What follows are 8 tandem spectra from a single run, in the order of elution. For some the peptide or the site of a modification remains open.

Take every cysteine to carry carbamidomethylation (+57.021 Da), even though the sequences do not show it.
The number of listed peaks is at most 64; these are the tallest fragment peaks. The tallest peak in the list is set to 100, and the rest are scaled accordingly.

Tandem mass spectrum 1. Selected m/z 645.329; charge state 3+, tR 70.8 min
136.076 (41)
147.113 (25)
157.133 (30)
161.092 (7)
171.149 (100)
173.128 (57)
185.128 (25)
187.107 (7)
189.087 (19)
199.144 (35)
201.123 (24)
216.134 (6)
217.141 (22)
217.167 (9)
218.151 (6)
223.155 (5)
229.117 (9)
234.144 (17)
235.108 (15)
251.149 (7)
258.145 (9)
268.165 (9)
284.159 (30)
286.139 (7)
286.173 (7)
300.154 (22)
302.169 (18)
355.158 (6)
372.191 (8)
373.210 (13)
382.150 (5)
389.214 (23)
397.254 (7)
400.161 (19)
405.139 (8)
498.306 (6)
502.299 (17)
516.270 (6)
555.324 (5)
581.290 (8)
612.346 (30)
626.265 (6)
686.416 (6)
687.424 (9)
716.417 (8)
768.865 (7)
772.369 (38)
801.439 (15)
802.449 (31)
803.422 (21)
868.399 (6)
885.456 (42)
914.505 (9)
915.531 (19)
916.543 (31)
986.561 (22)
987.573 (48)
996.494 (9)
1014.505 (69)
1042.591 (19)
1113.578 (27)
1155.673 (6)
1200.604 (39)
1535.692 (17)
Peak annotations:
mz,ion
147.113,y1
397.254,y3
498.306,y4
555.324,y5
612.346,y6
772.369,y7
885.456,y8
1014.505,y9
1113.578,y10
1200.604,y11
1535.692,y14
199.144,b2
286.173,b3
996.494,y9-H2O
268.165,b3-H2O
171.149,a2
173.128,int(SI-CO)
187.107,int(VS)
201.123,int(SI)
223.155,int(HL-CO)
229.117,int(VE)
251.149,int(HL)
258.145,int(SIG)
286.139,int(IGD)
136.076,immonium Y
Proposed peptide: VVSIGDYSVELCGGTHLK
Match confidence: secure
Close rivals: n/a

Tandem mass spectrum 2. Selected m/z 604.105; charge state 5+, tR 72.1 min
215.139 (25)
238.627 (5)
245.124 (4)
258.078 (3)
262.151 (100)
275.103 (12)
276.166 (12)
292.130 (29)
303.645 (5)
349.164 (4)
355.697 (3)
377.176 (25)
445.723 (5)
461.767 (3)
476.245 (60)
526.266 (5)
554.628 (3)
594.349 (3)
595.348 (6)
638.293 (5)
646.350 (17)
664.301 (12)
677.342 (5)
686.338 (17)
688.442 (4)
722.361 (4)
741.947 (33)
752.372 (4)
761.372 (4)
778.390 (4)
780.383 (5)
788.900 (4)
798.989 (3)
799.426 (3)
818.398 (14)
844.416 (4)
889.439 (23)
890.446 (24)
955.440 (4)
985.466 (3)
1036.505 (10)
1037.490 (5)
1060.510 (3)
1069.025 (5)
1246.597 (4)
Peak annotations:
mz,ion
262.151,y2
377.176,y3
476.245,y4
238.627,y4++
646.350,y6
761.372,y7
818.398,y8
889.439,y9
1036.505,y10
292.130,b2
245.124,y2-NH3
275.103,b2-NH3
215.139,int(TI)
349.164,int(PNH)
890.446,y9 iso1
Proposed peptide: YQPNHTQVTIYKEAGHLFAGDGIVDSR
Match confidence: probable
Close rivals: n/a

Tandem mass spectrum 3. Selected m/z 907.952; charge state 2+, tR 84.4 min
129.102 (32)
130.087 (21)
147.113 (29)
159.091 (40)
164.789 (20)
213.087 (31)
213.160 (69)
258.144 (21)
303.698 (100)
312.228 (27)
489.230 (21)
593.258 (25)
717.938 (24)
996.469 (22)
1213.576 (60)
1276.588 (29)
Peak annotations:
mz,ion
147.113,y1
593.258,y5
1213.576,y10
489.230,b4
996.469,b8
129.102,y1-H2O
130.087,y1-NH3
258.144,y2-H2O
Proposed peptide: LPDYLHQELLAMDEK
Match confidence: probable
Close rivals: n/a

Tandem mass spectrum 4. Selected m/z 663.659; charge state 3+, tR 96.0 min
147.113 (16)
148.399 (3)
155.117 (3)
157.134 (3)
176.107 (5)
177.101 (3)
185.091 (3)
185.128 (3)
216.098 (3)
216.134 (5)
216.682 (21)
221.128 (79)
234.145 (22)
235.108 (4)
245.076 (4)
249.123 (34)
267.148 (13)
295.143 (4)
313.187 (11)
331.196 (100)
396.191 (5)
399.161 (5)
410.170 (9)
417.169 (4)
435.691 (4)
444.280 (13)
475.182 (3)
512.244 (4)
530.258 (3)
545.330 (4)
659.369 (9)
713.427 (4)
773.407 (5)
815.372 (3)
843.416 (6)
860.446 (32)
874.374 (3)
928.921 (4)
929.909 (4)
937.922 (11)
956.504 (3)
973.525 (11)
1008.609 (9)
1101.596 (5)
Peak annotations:
mz,ion
147.113,y1
234.145,y2
331.196,y3
444.280,y4
545.330,y5
659.369,y6
773.407,y7
860.446,y8
973.525,y9
1101.596,y11
249.123,b2
396.191,b3
216.134,y2-H2O
313.187,y3-H2O
843.416,y8-NH3
956.504,y9-NH3
221.128,a2
157.134,int(AL-CO)
185.091,int(PS)
185.128,int(AL)
216.098,int(NT)
245.076,int(DE)
267.148,int(FF-CO)
295.143,int(FF)
410.170,int(FFD)
417.169,int(SNNT)
Proposed peptide: TFFFDETGALSNNTLPSK
Match confidence: secure
Close rivals: n/a

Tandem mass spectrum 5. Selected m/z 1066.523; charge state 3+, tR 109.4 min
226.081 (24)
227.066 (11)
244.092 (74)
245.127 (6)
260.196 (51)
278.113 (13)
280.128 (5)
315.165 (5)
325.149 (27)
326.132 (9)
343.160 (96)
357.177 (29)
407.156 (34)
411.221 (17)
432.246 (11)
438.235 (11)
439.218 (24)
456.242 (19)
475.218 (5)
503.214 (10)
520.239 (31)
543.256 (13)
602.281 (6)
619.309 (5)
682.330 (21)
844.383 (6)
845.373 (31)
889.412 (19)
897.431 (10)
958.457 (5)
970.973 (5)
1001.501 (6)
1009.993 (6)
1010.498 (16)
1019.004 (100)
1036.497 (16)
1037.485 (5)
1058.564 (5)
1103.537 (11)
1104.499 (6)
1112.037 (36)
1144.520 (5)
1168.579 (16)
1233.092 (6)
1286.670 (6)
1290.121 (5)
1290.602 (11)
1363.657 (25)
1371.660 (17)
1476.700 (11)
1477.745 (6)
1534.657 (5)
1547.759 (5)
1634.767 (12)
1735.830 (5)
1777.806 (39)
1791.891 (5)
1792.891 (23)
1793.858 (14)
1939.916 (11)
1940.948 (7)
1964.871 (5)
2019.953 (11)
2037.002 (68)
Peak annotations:
mz,ion
260.196,y2
432.246,y4
682.330,y6
1036.497,y9
1363.657,y12
1547.759,y14
1735.830,y16
1792.891,y17
1939.916,y18
2037.002,y19
1019.004,y19++
1112.037,y20++
1168.579,y21++
1233.092,y22++
1290.121,y23++
1371.660,y24++
1477.745,y26++
244.092,b2
343.160,b3
456.242,b4
619.309,b5
2019.953,y19-NH3
1009.993,y19-H2O++
1010.498,y19-NH3++
1103.537,y20-NH3++
226.081,b2-H2O
227.066,b2-NH3
325.149,b3-H2O
326.132,b3-NH3
438.235,b4-H2O
439.218,b4-NH3
602.281,b5-NH3
844.383,b7-H2O
845.373,b7-NH3
958.457,b8-NH3
1144.520,b9-NH3
315.165,a3
245.127,int(PF)
278.113,int(YN)
357.177,int(NEL)
407.156,int(YNE)
520.239,int(IYNE)
543.256,int(NELW)
Proposed peptide: QDVIYNELWPFGTSALGNRPQESYGDLK
Match confidence: secure
Close rivals: n/a

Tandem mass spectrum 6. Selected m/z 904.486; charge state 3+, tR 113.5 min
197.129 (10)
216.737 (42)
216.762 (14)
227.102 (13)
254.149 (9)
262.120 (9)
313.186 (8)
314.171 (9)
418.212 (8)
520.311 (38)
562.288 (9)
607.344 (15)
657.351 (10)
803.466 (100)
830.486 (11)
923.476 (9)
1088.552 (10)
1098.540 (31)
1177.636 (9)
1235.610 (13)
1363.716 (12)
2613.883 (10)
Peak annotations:
mz,ion
520.311,y4
607.344,y5
803.466,y7
1363.716,y12
830.486,b7
1088.552,b9
1235.610,b10
197.129,int(PV)
227.102,int(PE)
262.120,int(FN)
Proposed peptide: SKFKPEIEEFIGEFNLPVSPLYK
Match confidence: probable
Close rivals: n/a

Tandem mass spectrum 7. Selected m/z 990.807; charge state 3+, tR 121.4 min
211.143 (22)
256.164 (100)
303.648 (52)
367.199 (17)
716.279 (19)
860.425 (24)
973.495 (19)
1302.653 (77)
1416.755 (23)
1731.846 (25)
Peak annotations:
mz,ion
367.199,y3
860.425,y7
973.495,y8
1302.653,y11
1731.846,y15
256.164,b3
Proposed peptide: IAAMSTTESSIM[Oxidation]ANMISELINHELGYK
Match confidence: outside chance
Close rivals: IAAM[Oxidation]STTESSIMANMISELINHELGYK - outside chance; IAAMSTTESSIMANM[Oxidation]ISELINHELGYK - outside chance

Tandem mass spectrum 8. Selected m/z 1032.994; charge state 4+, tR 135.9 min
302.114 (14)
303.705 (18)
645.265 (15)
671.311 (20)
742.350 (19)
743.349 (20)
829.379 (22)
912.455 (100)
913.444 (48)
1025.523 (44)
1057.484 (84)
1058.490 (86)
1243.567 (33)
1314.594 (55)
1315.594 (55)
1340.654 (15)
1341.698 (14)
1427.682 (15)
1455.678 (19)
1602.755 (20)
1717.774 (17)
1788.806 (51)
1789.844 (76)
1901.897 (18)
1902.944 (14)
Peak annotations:
mz,ion
912.455,y9
1025.523,y10
1340.654,y13
1455.678,y14
1602.755,y15
1717.774,y16
1788.806,y17
1901.897,y18
671.311,b6
742.350,b7
829.379,b8
1057.484,b10
1243.567,b11
1314.594,b12
1427.682,b13
1058.490,b10 iso1
1315.594,b12 iso1
Proposed peptide: GRLDNDASIDWALGVMNEGNVIADFDSDLIGNGSHAELK
Match confidence: probable
Close rivals: n/a

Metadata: The sample derives from Streptococcus mutans serotype C. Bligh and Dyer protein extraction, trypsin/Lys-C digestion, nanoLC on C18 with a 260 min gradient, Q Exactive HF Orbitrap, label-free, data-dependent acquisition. Conditions of this sample: material: cytoplasmic membrane; medium: Terleckyj defined medium; genotype: sfp deletion. The protease here was trypsin. The mass spectrometer used for acquisition was Q Exactive HF.